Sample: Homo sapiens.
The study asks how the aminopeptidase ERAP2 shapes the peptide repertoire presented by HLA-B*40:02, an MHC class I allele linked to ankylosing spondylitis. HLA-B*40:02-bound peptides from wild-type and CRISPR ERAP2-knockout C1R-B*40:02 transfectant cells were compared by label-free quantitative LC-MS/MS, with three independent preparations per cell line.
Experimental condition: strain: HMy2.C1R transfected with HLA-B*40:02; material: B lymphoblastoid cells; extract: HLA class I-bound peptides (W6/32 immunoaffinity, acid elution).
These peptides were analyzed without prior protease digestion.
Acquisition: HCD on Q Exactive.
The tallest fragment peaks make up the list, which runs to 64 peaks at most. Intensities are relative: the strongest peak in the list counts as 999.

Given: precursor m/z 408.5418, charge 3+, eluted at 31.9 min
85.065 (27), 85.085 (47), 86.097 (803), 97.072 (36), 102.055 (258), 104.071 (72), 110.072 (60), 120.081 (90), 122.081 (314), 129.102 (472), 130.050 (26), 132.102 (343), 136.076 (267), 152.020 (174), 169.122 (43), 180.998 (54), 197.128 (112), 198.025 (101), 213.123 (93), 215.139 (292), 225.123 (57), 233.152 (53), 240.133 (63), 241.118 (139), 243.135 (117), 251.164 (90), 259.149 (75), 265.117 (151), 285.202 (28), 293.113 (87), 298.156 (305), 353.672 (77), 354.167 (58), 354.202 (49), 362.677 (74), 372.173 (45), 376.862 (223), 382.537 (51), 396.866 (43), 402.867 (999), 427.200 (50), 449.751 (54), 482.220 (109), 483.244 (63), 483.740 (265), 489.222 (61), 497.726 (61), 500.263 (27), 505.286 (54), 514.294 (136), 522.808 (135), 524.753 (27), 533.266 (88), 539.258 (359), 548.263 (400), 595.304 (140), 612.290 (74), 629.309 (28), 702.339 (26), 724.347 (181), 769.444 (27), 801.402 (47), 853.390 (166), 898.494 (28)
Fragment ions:
- p-NH3+++, 402.867
- imm. L/I, 86.097
- y8++, 548.263
- y8-H2O++, 539.258
- y4++, 298.156
- internal-EL-CO, 215.139
- imm. Y, 136.076
- y7++, 483.740
- imm. E, 102.055
- y5, 724.347
- y6, 853.390
- y4, 595.304
- b2-NH3, 241.118
- internal-EL, 243.135
- y5-H2O++, 353.672
- b5-NH3, 612.290
- y5++, 362.677
- b2-H2O, 240.133
- b4-NH3, 483.244
- y5-NH3++, 354.167
- internal-EL-H2O, 225.123
- y6++, 427.200
- b3-NH3, 354.202
Possible sequences:
#1 KELEEWYAR	98%
Mods: none | Precursor error: +4.4 ppm | Share of listed intensity explained: 58% | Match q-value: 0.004 | Protein match: Clathrin light chain A (CLTA, P09496) | Organism: Homo sapiens